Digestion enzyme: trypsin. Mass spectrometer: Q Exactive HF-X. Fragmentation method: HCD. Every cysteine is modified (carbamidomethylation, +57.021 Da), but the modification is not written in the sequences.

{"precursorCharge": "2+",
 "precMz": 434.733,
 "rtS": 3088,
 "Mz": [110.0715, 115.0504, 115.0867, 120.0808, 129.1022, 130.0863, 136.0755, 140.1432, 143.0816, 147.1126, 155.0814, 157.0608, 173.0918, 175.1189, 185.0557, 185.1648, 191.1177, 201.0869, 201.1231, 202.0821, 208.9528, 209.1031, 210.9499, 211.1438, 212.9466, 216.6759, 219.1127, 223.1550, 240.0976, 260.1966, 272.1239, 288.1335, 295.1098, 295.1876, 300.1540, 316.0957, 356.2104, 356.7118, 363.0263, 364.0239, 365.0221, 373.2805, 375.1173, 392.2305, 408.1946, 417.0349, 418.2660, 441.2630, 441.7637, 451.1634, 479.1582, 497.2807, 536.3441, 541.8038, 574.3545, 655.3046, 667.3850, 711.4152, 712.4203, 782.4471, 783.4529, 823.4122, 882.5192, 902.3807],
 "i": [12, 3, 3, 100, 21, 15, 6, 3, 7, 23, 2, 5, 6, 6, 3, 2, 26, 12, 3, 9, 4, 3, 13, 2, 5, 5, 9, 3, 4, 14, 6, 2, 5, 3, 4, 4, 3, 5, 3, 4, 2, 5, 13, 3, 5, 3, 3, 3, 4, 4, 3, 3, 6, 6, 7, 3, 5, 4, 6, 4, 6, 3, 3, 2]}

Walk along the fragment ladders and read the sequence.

At charge 2+, a precursor m/z of 434.733 gives a neutral mass of 867.451 Da.

y series (read from the C-terminus; start 19.018, water plus a proton):
y1 147.1126: +128.0948 = K
y2 260.1966: +113.0840 = L/I
y3 373.2805: +113.0839 = L/I
y4 536.3441: +163.0636 = Y
y5 667.3850: +131.0409 = M
Taking the last y ion from MH+ leaves 201.07 = a gap that may be N + S (this step gives no order)

The steps fix [201.07 Da]MYLLK, where a mass stands for residues that they leave open. I and L are not distinguished.

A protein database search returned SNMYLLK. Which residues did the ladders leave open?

Gap 201.07 -> SN (201.075)
Whole peptide: calculated 867.452 Da, measured 867.451.

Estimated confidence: near certain, 99%
Fragment assignments:
147.1126,y1
260.1966,y2
373.2805,y3
536.3441,y4
667.3850,y5
202.0821,b2
129.1022,y1-18
130.0863,y1-17
185.0557,b2-17
316.0957,b3-17
479.1582,b4-17
136.0755,Imm-Y